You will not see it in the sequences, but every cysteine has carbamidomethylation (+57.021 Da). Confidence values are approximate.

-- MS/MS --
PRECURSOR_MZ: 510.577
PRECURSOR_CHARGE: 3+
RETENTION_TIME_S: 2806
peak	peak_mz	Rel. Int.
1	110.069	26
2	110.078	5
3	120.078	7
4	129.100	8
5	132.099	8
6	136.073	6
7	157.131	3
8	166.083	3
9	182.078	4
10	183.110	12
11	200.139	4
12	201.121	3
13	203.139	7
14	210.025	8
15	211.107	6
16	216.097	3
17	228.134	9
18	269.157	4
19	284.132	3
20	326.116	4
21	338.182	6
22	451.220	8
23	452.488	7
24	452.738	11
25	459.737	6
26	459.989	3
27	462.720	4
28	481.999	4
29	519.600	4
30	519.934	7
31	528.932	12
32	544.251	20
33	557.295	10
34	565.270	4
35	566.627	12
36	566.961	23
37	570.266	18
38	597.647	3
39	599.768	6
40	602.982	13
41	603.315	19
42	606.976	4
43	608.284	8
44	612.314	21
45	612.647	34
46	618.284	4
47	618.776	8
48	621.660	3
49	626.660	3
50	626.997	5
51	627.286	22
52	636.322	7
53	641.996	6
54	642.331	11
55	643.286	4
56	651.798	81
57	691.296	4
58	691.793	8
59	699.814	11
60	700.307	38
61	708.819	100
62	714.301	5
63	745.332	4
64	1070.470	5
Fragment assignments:
  338.182 y2 +RY
  745.332 y5 +FME
  451.220 y6(2+) +R
  544.251 y8(2+) +GE
  608.284 y9(2+) +Q
  651.798 y10(2+) +S
  708.819 y11(2+) +N
  228.134 b2 +IN
  1070.470 y8-17
  599.768 y9-17(2+)
  643.286 y10-17(2+)
  699.814 y11-18(2+)
  700.307 y11-17(2+)
  211.107 b2-17
  200.139 a2
  216.097 int SQ
  120.078 Imm-F
  136.073 Imm-Y
Top candidate: INSQGERFMERY
Match probability: 99%
Modified residues: none | Chemical formula: C65H100N20O21S | Theoretical neutral mass: 1528.7093 Da | Bonds covered: 7 of 11 | From protein: Succinate dehydrogenase [ubiquinone] flavoprotein subunit, mitochondrial (SDHA, P31040) | Protein positions: 319-330 | Organism: Homo sapiens | Neutral mass: 1528.709 Da | Order not fixed by the main ion series: G5-E6, F8-E10, R11-Y12

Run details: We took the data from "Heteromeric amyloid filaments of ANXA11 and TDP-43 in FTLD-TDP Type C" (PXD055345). The sample originates from Homo sapiens. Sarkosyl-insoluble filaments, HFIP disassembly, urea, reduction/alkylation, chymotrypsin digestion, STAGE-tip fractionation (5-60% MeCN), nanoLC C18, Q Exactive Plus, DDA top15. Conditions of this sample: material: prefrontal cortex, sarkosyl-insoluble filament extract; clinical group: FTLD-TDP type C; extract: sarkosyl-insoluble, chymotrypsin digest; fraction: 2. The protease used was chymotrypsin. Which instrument and fragmentation? Q Exactive Plus and HCD.